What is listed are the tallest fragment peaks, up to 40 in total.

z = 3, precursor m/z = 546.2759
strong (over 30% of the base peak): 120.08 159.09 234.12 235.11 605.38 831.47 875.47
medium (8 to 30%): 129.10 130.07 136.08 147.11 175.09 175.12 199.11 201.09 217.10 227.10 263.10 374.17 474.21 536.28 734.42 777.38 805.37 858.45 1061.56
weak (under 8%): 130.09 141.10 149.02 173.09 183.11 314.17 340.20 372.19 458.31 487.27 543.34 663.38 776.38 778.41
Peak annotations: 147.11 [y1+ +K] | 536.28 [y4+ +FQN] | 778.41 [y6+ +NK] | 875.47 [y7+ +P] | 1061.56 [y8+ +W] | 263.10 [b2+ +DF] | 129.10 [y1-H2O+] | 130.09 [y1-NH3+] | 372.19 [y3-NH3+] | 858.45 [y7-NH3+] | 235.11 [a2+] | 314.17 [internal-AEL] | 340.20 [internal-PNK] | 487.27 [internal-PNKF] | 120.08 [Imm-F] | 159.09 [Imm-W]
Leading candidate: DFAELWPNKFQNK, 0.99
Modifications: none
Elemental formula: C77H109N19O21
Precursor mass error: +0.8 ppm
Share of listed intensity explained: 44%
Observed mass: 1635.806 Da
Stretches of unproven order: D1-F2, A3-L5, N8-K9, F10-N12
Looks chimeric with: NFPEFVALR, 2+, precursor 546.80. Ions: 175.12 [y1+] | 458.31 [y4+] | 605.38 [y5+] | 734.42 [y6+] | 831.47 [y7+]

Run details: Species sampled: Schistosoma mansoni. Experimental condition: material: male posterior third (back end); time: adult, 45 days after mouse infection; sex: male. The proteins had been digested by trypsin.